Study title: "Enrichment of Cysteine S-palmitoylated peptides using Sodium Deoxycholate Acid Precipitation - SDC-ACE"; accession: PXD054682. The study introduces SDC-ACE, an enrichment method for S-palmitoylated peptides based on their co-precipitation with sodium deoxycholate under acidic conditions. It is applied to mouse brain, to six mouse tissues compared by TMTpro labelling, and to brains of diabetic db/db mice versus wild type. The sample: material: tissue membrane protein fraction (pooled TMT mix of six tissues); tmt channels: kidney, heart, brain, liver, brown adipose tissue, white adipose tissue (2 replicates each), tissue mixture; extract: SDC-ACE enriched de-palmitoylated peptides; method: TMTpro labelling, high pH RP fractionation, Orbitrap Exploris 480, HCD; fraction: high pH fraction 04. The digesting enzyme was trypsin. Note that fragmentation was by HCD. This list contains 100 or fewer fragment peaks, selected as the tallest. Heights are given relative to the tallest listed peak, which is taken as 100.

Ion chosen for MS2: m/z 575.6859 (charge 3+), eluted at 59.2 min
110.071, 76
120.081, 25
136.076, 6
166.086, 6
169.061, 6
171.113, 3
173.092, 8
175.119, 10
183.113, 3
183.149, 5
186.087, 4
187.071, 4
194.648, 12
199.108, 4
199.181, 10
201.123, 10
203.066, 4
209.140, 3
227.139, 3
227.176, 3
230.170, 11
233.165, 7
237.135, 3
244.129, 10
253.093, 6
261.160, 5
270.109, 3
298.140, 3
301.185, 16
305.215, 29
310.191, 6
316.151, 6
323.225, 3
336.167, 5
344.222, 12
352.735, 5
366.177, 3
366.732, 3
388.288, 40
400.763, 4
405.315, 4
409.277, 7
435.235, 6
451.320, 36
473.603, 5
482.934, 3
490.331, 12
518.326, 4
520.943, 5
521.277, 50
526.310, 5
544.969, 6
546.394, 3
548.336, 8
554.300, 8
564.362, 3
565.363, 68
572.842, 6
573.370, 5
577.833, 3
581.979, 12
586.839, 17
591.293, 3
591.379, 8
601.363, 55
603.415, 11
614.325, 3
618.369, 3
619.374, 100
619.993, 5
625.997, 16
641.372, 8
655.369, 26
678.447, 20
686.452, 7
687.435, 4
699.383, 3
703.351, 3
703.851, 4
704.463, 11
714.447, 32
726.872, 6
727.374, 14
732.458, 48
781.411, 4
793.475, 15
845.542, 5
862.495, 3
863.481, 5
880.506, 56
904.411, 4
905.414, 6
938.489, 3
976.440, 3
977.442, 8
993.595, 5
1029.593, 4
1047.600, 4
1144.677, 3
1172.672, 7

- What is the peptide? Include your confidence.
  EGK[+304.2071]LISDINK[+304.2071] - 99%

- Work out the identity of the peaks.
  - 451.320: y1
- 565.363: y2
- 678.447: y3
- 793.475: y4
- 880.506: y5
- 993.595: y6
- 187.071: b2
- 619.374: b3
- 310.191: b3(2+)
- 732.458: b4
- 366.732: b4(2+)
- 845.542: b5
- 1047.600: b7
- 548.336: y2-NH3
- 862.495: y5-H2O
- 863.481: y5-NH3
- 169.061: b2-H2O
- 601.363: b3-H2O
- 301.185: b3-H2O(2+)
- 714.447: b4-H2O
- 1029.593: b7-H2O
- 591.379: a3
- 704.463: a4
- 183.113: int. IS-H2O
- 199.181: int. LI-CO
- 201.123: int. IS
- 203.066: int. SD
- 227.176: int. LI
- 298.140: int. ISD-H2O
- 316.151: int. ISD
- 490.331: int. GK[+304.2071]
- 546.394: int. K[+304.2071]L
- 603.415: int. GK[+304.2071]L
- 305.215: intact tag